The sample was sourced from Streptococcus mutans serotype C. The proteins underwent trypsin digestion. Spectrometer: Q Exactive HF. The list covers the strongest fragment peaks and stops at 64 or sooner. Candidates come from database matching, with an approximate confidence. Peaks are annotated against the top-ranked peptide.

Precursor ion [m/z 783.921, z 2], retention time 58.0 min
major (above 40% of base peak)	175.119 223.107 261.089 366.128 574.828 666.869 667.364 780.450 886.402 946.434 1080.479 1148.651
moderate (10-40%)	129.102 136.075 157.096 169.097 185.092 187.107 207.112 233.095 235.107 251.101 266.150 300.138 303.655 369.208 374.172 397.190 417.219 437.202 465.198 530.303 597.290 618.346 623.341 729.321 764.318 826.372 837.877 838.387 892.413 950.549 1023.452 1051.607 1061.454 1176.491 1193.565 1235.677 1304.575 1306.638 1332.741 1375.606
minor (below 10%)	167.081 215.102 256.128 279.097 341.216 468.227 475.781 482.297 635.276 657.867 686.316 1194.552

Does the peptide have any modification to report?
None to report.

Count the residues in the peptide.
15 residues.

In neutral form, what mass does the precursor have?
Using (m/z − 1.00728) × 2, the mass is 1565.827 Da.

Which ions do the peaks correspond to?
mz,ion
574.828,y11 2+
1148.651,y11
667.364,y6
666.869,y13 2+
175.119,y1
780.450,y7
136.075,immonium Y
950.549,y9
1332.741,y13
417.219,y4
1235.677,y12
618.346,y12 2+
530.303,y5
207.112,a2
1051.607,y10
235.107,b2
657.867,y13-H2O 2+
475.781,y9 2+
256.128,int(APS)
482.297,int(PTGLL)

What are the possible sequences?
YAPSPTGLLHIGNAR
Confidence: very strong

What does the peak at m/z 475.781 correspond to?
The signal at m/z 475.781 corresponds to y9 2+, namely the last 9 residues (GLLHIGNAR), charge 2+.

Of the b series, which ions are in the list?
b2.

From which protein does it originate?
Glutamate--tRNA ligase (gltX, Q8DVX9), residues 9 to 23.